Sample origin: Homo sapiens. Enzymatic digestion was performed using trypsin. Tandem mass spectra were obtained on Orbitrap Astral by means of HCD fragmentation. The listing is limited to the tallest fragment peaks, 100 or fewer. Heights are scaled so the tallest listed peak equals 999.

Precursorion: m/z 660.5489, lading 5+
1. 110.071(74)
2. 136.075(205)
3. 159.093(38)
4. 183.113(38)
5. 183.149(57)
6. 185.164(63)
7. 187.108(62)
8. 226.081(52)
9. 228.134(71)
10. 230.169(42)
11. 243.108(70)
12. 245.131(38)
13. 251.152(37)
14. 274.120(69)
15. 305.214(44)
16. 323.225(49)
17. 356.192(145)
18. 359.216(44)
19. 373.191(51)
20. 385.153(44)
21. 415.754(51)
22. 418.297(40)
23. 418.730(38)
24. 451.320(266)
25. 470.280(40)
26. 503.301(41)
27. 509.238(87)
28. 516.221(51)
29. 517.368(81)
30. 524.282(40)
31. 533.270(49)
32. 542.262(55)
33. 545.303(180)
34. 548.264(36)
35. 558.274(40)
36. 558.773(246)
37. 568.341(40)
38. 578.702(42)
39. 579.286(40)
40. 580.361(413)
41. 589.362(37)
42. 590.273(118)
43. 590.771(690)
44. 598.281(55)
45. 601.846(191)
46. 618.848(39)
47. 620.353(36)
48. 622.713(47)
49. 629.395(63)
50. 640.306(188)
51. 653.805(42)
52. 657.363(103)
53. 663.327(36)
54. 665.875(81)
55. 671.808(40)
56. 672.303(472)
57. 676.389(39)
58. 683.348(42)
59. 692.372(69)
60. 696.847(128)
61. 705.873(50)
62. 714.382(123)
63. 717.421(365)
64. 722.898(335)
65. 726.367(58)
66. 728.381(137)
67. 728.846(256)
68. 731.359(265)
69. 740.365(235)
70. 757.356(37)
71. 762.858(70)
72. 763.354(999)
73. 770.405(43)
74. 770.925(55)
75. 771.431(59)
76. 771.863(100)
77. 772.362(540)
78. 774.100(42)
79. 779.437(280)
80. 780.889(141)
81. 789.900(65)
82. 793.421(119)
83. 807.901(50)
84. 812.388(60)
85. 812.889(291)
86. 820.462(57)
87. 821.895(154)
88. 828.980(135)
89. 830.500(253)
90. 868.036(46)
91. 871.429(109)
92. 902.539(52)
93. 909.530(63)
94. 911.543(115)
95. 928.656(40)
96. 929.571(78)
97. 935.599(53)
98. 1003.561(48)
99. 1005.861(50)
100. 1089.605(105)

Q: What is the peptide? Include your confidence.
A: [TMTpro]-RM[Oxidation]PC[Carbamidomethyl]AEDYLSVVLNQLC[Carbamidomethyl]VLHEK[TMTpro] - 99%

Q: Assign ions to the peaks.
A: {"110.07": "H immonium", "136.08": "Y immonium", "187.11": "SV internal", "228.13": "LN internal", "243.11": "NQ internal", "274.12": "LC[Carbamidomethyl] internal", "305.21": "whole tag", "356.19": "LNQ internal", "359.22": "y3++", "373.19": "LC[Carbamidomethyl]V internal", "415.75": "y4++", "451.32": "y1", "516.22": "NQLC[Carbamidomethyl] internal", "545.30": "y6++", "580.36": "y2", "590.77": "b7++", "601.85": "y7++", "657.36": "y8-NH3++", "665.88": "y8++", "672.30": "b8++", "714.38": "y9-NH3++", "717.42": "y3", "722.90": "y9++", "728.85": "b9++", "763.35": "b10-H2O++", "770.93": "y10-NH3++", "771.43": "y10-NH3++ isotope", "772.36": "b10++", "779.44": "y10++", "812.89": "b11-H2O++", "820.46": "y11-NH3++", "821.90": "b11++", "828.98": "y11++", "830.50": "y4", "871.43": "b12++", "929.57": "y5", "1089.61": "y6"}

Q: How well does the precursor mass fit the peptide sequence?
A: Calculated m/z 660.5507 implies an error of -2.7 ppm.